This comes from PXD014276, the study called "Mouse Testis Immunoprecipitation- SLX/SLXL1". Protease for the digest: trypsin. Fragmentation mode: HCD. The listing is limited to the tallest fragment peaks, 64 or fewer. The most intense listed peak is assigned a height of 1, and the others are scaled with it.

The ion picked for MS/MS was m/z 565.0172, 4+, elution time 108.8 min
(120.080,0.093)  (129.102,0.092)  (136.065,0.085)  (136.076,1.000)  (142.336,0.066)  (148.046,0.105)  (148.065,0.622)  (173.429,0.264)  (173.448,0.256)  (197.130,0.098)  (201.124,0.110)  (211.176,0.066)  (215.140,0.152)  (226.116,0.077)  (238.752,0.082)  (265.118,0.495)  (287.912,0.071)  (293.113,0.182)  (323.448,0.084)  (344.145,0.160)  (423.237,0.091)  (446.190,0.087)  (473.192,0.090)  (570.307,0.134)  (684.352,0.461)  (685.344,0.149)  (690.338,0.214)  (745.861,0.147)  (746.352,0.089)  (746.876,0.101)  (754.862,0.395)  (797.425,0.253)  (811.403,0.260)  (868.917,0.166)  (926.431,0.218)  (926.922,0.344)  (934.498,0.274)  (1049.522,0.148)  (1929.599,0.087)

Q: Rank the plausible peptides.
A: YEIDDIESDKDHINFFTR
How sure: confident, 99%
Runners-up: none found

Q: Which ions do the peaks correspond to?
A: 120.080 (imm(F)) | 136.076 (imm(Y)) | 265.118 (a2) | 293.113 (b2) | 344.145 (internal IDD) | 423.237 (y3) | 446.190 (internal SDKD) | 473.192 (internal EIDD) | 570.307 (y4) | 684.352 (y5) | 690.338 (y11++) | 745.861 (y12-H2O++) | 746.352 (y12-NH3++) | 754.862 (y12++) | 797.425 (y6) | 811.403 (y13++) | 868.917 (y14++) | 926.431 (y15++) | 934.498 (y7) | 1049.522 (y8)

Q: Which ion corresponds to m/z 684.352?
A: mz=684.352; ion=y5; description=the last 5 residues (NFFTR), charge 1+

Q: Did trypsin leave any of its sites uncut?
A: It contains 1, located after K10.